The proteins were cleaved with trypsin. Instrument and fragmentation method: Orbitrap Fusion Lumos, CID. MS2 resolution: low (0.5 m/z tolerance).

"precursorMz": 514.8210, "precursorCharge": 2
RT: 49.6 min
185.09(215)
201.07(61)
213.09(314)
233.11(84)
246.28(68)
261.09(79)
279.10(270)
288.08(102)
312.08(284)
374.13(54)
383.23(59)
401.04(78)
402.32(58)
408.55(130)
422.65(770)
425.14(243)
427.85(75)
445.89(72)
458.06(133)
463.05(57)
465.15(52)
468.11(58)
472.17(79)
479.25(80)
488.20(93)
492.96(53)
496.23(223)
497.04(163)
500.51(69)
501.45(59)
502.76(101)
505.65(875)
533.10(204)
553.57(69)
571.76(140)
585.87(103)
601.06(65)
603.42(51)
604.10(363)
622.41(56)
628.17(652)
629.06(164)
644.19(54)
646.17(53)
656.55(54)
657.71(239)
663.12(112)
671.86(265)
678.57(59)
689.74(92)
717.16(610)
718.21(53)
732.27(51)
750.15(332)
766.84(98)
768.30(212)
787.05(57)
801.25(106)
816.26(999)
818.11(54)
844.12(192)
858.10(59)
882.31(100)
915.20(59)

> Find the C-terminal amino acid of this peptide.
That is lysine (K).

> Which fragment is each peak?
533.10 (y5); 604.10 (y6); 717.16 (y7); 816.26 (y8); 408.55 (y8(2+)); 465.15 (y9(2+)); 213.09 (b2); 312.08 (b3); 425.14 (b4); 496.23 (b5); 882.31 (b9); 201.07 (y2-NH3); 185.09 (a2); 505.65 (p-H2O(2+)); 718.21 (y7 13C)

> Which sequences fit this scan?
VLVIASDIAK
Estimated confidence: 0.99